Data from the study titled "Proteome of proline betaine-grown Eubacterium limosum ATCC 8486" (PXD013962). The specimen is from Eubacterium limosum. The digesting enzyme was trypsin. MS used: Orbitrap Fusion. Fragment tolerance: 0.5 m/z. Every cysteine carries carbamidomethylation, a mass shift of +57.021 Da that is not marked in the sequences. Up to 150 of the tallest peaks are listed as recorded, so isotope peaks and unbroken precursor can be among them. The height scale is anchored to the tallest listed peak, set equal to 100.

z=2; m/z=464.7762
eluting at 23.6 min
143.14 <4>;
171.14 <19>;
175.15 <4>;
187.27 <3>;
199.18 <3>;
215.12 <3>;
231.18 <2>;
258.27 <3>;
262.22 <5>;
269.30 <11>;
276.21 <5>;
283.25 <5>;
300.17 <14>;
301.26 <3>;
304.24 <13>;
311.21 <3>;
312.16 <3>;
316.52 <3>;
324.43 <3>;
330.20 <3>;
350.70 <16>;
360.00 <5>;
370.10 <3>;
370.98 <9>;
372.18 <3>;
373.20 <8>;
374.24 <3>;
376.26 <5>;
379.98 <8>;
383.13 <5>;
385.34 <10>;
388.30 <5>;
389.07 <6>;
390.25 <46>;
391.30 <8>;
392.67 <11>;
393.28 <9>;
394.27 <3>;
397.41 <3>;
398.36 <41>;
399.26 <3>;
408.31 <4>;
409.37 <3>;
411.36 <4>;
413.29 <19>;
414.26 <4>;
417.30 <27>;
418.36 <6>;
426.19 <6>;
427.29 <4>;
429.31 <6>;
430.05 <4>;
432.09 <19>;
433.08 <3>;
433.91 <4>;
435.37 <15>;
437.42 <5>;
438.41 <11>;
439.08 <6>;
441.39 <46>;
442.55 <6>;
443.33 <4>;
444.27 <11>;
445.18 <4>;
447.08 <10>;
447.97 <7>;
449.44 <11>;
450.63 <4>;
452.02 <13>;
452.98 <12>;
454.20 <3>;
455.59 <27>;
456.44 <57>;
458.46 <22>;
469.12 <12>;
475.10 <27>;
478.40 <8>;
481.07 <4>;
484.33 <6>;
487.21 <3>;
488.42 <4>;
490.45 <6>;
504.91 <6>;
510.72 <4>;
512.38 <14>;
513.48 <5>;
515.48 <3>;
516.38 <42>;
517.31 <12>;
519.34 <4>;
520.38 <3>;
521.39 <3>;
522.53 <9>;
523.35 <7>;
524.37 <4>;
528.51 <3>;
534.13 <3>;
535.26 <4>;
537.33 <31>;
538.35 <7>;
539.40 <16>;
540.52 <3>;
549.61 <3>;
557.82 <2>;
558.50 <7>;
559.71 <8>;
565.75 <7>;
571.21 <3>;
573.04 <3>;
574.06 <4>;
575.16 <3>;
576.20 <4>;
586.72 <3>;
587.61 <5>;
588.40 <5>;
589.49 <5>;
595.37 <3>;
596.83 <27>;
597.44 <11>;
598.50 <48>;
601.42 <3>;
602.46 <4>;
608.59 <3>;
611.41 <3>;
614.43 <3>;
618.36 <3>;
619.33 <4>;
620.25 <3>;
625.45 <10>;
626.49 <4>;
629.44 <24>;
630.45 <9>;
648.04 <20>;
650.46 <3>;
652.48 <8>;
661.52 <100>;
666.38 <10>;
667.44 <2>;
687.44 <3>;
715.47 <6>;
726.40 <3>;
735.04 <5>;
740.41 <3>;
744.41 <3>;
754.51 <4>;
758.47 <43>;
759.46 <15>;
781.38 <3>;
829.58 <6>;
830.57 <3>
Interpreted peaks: [(175.15, "y1"), (304.24, "y2"), (417.30, "y3"), (516.38, "y4"), (629.44, "y5"), (758.47, "y6"), (171.14, "b2"), (300.17, "b3"), (413.29, "b4"), (512.38, "b5"), (625.45, "b6"), (754.51, "b7"), (611.41, "y5-H2O"), (143.14, "a2"), (597.44, "a6"), (414.26, "b4 iso1"), (418.36, "y3 iso1"), (513.48, "b5 iso1"), (517.31, "y4 iso1"), (626.49, "b6 iso1"), (630.45, "y5 iso1"), (759.46, "y6 iso1")]
First choice: VAEIVLER (99%)
Mods: none
Calculated mass: 927.5389 Da
Share of listed intensity explained: 21%
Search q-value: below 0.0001
Source protein: Transcription termination factor Rho (rho, A0AAC9QTK4)
Location: 437-444
Organism: Eubacterium limosum
Observed mass: 927.538 Da
Stretches of unproven order: V1-A2